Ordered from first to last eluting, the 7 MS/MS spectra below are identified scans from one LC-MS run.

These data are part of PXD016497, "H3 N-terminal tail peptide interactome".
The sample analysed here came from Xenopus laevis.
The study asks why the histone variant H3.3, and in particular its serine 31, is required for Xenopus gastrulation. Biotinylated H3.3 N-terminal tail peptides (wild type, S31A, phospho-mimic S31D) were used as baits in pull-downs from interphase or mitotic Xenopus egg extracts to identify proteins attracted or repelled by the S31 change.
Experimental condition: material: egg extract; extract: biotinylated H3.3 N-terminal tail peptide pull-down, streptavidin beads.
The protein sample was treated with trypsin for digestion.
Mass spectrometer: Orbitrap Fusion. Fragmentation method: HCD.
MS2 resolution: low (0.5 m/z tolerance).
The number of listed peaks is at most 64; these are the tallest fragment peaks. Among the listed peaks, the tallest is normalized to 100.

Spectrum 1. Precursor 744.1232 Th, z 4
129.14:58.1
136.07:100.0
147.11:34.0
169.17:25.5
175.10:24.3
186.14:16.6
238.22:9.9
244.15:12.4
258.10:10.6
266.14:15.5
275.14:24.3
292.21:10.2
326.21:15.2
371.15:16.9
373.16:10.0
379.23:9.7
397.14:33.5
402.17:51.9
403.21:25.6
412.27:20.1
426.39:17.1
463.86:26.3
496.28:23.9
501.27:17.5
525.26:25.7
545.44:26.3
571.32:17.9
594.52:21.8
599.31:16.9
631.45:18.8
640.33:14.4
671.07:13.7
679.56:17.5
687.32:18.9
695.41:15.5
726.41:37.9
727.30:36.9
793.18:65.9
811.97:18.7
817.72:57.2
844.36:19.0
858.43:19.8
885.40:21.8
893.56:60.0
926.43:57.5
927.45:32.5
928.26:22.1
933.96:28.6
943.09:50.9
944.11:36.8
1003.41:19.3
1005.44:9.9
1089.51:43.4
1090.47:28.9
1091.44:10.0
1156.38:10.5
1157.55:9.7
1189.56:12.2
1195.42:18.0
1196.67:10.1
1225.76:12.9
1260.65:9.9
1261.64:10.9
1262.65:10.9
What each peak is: {"y1": 147.11, "y2": 275.14, "y3": 412.27, "y4": 525.26, "y5": 640.33, "y6²⁺": 371.15, "y8": 926.43, "y9": 1089.51, "y16²⁺": 885.40, "y23²⁺": 1225.76, "y23³⁺": 817.72, "b2": 175.10, "b10": 1003.41, "b13": 1261.64, "b13²⁺": 631.45, "b14²⁺": 695.41, "b18²⁺": 893.56, "y1-H2O": 129.14, "y2-NH3": 258.10, "a4": 397.14, "y8²⁺ or b14³⁺": 463.86, "b15³⁺ or a5": 496.28, "y14²⁺ or b16²⁺": 793.18, "Imm-Y": 136.07, "y8+i": 927.45, "b13+i": 1262.65}
Potential peptides:
1. SSSYVHGGLDSNGKPVEAVYGQTDIHKK [0.99]
Error: +0.3 ppm
Cleavages seen: 15 of 27

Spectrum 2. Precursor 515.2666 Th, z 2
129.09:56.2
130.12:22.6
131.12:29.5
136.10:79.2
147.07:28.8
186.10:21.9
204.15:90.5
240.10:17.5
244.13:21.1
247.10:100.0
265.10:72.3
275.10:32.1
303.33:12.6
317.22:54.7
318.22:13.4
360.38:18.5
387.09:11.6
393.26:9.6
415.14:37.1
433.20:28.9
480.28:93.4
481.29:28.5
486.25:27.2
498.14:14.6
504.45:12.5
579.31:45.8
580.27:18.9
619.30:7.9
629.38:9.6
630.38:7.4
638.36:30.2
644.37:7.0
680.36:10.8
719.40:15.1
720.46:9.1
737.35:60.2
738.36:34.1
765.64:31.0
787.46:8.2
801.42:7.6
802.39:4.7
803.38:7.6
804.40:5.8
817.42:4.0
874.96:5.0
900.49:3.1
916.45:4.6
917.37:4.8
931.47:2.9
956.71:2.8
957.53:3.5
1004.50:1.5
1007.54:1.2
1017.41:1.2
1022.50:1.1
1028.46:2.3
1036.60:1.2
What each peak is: {"y1": 147.07, "y2": 204.15, "y3": 317.22, "y4": 480.28, "y5": 579.31, "y6": 680.36, "y7": 737.35, "y8": 900.49, "y1-H2O": 129.09, "y2-H2O": 186.10, "y7-H2O": 719.40, "y7-H2O²⁺": 360.38, "b2-H2O": 275.10, "b4-H2O": 433.20, "a2": 265.10, "Imm-Y": 136.10, "y4+i": 481.29, "y5+i": 580.27, "y7-H2O+i": 720.46, "y7+i": 738.36}
Potential peptides:
1. EYGTVYLGK [0.99]
Error: +0.8 ppm
Cleavages seen: 8 of 8

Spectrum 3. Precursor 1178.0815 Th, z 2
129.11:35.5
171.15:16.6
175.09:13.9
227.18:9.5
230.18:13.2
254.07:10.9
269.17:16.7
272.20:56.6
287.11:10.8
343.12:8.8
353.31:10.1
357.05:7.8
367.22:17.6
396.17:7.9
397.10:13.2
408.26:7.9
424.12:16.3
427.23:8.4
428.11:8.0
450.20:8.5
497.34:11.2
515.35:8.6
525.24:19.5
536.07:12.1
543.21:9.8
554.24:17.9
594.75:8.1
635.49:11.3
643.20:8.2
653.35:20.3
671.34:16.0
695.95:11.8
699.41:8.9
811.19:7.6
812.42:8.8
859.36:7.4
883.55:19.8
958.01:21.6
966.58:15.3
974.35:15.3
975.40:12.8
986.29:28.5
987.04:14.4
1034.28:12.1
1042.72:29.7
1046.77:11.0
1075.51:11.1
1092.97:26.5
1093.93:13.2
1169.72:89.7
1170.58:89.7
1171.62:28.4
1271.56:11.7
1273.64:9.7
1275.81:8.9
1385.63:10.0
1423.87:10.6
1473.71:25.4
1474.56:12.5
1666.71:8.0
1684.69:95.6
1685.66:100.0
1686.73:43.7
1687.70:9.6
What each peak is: {"y1": 175.09, "y4": 554.24, "y6": 811.19, "y7": 974.35, "y9": 1170.58, "y10": 1271.56, "y11": 1385.63, "y14": 1684.69, "y18²⁺": 1042.72, "y19²⁺": 1092.97, "b2": 171.15, "b3": 272.20, "b6": 543.21, "b7": 671.34, "b9": 883.55, "y2-NH3": 287.11, "y3-NH3": 450.20, "y14-H2O": 1666.71, "b3-H2O": 254.07, "b4-H2O": 367.22, "b6-H2O": 525.24, "b7-H2O": 653.35, "a6": 515.35, "y9+i": 1171.62, "y14+i": 1685.66}
Potential peptides:
1. VATIGTKPDSNTPVYQESYER [0.99]
Error: +4.0 ppm
Cleavages seen: 12 of 20

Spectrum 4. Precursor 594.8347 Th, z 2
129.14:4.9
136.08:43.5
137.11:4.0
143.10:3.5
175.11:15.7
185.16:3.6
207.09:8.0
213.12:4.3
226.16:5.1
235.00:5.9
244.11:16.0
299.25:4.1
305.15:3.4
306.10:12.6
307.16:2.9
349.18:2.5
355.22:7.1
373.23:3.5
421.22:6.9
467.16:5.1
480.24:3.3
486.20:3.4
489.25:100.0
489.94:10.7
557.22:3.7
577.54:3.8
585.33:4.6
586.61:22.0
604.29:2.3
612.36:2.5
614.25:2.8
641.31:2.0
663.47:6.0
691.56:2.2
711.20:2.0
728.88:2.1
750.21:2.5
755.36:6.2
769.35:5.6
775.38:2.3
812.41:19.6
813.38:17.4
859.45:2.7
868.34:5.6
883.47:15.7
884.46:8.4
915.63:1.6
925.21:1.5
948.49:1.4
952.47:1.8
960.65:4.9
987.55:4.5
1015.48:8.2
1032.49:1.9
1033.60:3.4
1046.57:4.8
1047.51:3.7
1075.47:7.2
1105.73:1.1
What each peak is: {"y2": 244.11, "y3": 373.23, "y4": 486.20, "y5": 585.33, "y7": 755.36, "y8": 812.41, "y9": 883.47, "y10": 1046.57, "b2": 143.10, "b3": 306.10, "b7": 604.29, "y1-H2O": 129.14, "y2-H2O": 226.16, "y3-H2O": 355.22, "a4": 349.18, "precursor-NH3²⁺": 586.61, "Imm-Y": 136.08, "y9+i": 884.46, "y10+i": 1047.51}
Potential peptides:
1. AAYAGGLVLEPK [0.99]
Error: -0.1 ppm
Cleavages seen: 8 of 11

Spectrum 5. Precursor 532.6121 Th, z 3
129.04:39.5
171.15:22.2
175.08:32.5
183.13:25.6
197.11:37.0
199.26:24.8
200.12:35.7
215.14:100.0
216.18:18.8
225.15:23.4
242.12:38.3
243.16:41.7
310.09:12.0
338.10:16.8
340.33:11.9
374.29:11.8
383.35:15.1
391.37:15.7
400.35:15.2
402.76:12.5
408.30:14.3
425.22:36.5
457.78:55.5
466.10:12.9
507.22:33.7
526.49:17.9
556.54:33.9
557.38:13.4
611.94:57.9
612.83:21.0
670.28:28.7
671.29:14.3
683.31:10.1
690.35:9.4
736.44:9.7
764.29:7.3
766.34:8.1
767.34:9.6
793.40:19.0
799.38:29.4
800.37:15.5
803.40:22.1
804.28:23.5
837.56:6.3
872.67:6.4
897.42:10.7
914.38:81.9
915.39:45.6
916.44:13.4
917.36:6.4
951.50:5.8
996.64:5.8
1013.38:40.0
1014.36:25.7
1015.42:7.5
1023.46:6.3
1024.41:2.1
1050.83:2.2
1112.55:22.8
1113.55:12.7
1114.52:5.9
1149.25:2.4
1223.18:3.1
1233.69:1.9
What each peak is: {"y1": 175.08, "y3": 425.22, "y5": 670.28, "y6": 799.38, "y6²⁺": 400.35, "y7": 914.38, "y7²⁺": 457.78, "y8": 1013.38, "y8²⁺": 507.22, "y9": 1112.55, "y9²⁺": 556.54, "b2": 243.16, "y10-H2O²⁺": 611.94, "b2-H2O": 225.15, "b3-H2O": 338.10, "b9-NH3": 1023.46, "a2": 215.14, "y3-NH3 or y10-H2O³⁺": 408.30, "y5+i": 671.29, "y6+i": 800.37, "y7+i": 915.39, "y8+i": 1014.36, "b9-NH3+i": 1024.41, "y9+i": 1113.55}
Potential peptides:
1. ELLQVVDENMHLR [0.99]
Error: +0.5 ppm
Cleavages seen: 8 of 12

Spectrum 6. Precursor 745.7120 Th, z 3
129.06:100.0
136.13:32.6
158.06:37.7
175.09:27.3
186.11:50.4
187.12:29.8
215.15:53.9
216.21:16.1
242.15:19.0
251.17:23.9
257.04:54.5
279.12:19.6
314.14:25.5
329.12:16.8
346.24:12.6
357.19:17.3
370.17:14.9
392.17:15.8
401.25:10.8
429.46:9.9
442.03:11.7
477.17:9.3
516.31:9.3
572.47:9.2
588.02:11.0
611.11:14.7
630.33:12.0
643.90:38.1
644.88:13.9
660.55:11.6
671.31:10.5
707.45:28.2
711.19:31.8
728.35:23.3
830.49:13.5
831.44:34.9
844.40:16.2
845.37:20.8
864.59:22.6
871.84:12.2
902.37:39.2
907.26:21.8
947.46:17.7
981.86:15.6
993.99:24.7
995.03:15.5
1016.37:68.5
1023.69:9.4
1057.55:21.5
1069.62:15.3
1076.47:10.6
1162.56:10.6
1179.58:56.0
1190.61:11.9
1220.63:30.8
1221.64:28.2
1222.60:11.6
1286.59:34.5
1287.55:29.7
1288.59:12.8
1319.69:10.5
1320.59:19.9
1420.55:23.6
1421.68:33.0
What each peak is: {"y6": 707.45, "y7": 844.40, "y9": 1057.55, "y10": 1220.63, "y10²⁺": 611.11, "y11": 1319.69, "y12": 1420.55, "y12²⁺": 711.19, "b2": 186.11, "b3": 257.04, "b4": 370.17, "a2": 158.06, "y1-H2O or b3²⁺": 129.06, "y11²⁺ or y17³⁺": 660.55, "Imm-Y": 136.13, "y10+i": 1221.64}
Potential peptides:
1. NAALNTMVTVYNVHGEQVFK [0.90]
Error: -0.5 ppm
Cleavages seen: 9 of 19

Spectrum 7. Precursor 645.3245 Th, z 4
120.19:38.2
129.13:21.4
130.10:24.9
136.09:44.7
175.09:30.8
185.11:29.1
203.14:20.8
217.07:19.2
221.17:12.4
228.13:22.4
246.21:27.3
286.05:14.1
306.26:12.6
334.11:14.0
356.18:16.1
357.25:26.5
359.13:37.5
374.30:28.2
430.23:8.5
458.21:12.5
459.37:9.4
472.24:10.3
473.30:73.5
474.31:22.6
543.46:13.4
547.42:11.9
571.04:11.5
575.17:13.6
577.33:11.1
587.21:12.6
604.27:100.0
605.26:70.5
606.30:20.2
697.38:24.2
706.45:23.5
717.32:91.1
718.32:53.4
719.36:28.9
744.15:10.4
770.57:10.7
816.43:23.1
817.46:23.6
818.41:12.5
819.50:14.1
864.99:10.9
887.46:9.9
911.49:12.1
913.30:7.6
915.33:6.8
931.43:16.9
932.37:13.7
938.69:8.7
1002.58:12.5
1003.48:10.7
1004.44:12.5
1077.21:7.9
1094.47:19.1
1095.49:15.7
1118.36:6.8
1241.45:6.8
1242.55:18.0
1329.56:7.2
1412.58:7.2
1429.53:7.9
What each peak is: {"y2": 246.21, "y3": 374.30, "y4": 473.30, "y5": 604.27, "y6": 717.32, "y6²⁺": 359.13, "y9": 1002.58, "b2": 203.14, "b5": 575.17, "b9": 1094.47, "b10": 1241.45, "b12": 1429.53, "b14²⁺": 817.46, "y1-H2O": 129.13, "y1-NH3": 130.10, "y2-H2O": 228.13, "y3-H2O": 356.18, "y3-NH3": 357.25, "b2-H2O": 185.11, "b8-H2O": 913.30, "b12-NH3": 1412.58, "b12-H2O²⁺": 706.45, "a2": 175.09, "b7 or y7": 816.43, "b8 or b16²⁺": 931.43, "Imm-F": 120.19, "Imm-Y": 136.09, "y4+i": 474.31, "y6+i": 718.32, "b9+i": 1095.49}
Potential peptides:
1. TTEQDLKDYFSTFGEVIMVQVK [0.99]
Error: +0.6 ppm
Cleavages seen: 12 of 21